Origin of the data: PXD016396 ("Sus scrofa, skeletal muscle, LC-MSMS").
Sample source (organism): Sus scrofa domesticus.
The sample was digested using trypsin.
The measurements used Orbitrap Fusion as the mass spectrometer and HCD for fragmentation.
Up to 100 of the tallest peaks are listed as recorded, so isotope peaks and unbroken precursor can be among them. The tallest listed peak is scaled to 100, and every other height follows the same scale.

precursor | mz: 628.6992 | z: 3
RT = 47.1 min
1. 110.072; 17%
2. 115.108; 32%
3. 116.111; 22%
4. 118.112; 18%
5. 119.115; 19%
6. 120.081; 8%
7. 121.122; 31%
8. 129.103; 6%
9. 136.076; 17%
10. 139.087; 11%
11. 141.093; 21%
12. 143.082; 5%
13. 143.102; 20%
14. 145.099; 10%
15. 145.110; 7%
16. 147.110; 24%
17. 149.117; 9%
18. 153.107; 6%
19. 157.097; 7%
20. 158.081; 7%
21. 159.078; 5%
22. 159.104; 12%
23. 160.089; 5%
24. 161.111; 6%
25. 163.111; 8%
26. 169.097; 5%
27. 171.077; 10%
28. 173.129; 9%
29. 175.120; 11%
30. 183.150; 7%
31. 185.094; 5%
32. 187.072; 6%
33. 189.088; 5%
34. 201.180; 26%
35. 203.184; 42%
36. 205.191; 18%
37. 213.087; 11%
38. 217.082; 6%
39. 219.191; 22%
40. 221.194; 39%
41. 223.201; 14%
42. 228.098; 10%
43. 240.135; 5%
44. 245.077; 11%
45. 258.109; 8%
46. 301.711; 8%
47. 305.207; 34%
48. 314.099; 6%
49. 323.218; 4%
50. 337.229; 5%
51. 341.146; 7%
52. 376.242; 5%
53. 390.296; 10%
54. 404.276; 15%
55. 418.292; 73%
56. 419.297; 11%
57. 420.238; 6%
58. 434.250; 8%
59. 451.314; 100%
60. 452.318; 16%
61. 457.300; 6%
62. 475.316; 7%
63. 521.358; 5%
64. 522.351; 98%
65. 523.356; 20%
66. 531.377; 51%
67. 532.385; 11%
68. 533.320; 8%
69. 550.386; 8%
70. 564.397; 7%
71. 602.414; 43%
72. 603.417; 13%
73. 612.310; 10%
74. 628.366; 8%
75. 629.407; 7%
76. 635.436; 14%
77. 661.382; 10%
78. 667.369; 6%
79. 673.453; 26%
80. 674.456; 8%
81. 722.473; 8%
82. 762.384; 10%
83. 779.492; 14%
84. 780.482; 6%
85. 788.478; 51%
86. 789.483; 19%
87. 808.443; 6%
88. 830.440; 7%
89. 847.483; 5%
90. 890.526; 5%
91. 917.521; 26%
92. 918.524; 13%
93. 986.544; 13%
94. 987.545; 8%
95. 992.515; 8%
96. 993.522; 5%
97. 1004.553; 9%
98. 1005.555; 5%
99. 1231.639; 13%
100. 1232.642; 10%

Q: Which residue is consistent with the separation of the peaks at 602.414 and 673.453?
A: The match is alanine (A): gap 71.039, residue mass 71.037.

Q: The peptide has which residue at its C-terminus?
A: Lysine, symbol K.

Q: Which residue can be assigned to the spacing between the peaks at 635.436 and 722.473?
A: Subtraction gives 87.037, which matches the residue mass of serine (S) (87.032).

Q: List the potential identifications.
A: (itraq8)-ILAADESTGSIAK(itraq8) 99%

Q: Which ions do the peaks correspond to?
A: 115.108 [reporter ion], 116.111 [reporter ion], 118.112 [reporter ion], 119.115 [reporter ion], 121.122 [reporter ion], 143.082 [AA internal], 171.077 [ST-H2O internal], 187.072 [AD internal], 189.088 [ST internal], 217.082 [ES internal], 245.077 [DE internal], 258.109 [AAD internal], 390.296 [a1], 418.292 [b1], 419.297 [b1 M+1], 451.314 [y1], 452.318 [y1 M+1], 522.351 [y2], 523.356 [y2 M+1], 531.377 [b2], 532.385 [b2 M+1], 602.414 [b3], 603.417 [b3 M+1], 635.436 [y3], 673.453 [b4], 674.456 [b4 M+1], 722.473 [y4], 779.492 [y5], 788.478 [b5], 789.483 [b5 M+1], 917.521 [b6], 918.524 [b6 M+1], 986.544 [b7-H2O], 987.545 [b7-H2O M+1], 1004.553 [b7], 1005.555 [b7 M+1], 1231.639 [b10-H2O], 1232.642 [b10-H2O M+1]

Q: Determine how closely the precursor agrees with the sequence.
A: Computed m/z 628.7014, giving -3.6 ppm error.